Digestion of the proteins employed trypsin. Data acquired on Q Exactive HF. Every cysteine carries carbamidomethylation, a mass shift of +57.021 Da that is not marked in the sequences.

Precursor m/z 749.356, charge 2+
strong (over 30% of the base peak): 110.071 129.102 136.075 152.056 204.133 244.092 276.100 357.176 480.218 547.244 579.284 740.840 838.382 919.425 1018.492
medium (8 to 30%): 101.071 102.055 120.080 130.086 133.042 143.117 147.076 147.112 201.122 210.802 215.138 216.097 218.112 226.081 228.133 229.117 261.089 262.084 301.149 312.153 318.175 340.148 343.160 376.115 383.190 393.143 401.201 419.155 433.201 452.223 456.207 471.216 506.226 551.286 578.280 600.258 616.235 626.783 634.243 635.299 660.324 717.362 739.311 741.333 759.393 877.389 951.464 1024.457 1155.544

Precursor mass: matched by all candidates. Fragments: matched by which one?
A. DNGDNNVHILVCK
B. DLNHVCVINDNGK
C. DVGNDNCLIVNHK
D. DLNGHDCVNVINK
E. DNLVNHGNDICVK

B: DLNHVCVINDNGK. b and y ions matched to peaks: 1 for A, 19 for B, 1 for C, 6 for D and 5 for E.

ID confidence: 0.99
Peaks accounted for: 147.112 y1; 204.133 y2; 318.175 y3; 433.201 y4; 547.244 y5; 660.324 y6; 759.393 y7; 919.425 y8; 1018.492 y9; 1155.544 y10; 578.280 y10 2+; 635.299 y11 2+; 229.117 b2; 343.160 b3; 480.218 b4; 579.284 b5; 739.311 b6; 838.382 b7; 951.464 b8; 129.102 y1-H2O; 130.086 y1-NH3; 301.149 y3-NH3; 626.783 y11-NH3 2+; 201.122 a2; 452.223 a4; 551.286 a5; 740.840 prec-NH3 2+; 228.133 int. LN; 110.071 H immonium; 133.042 C(cam) immonium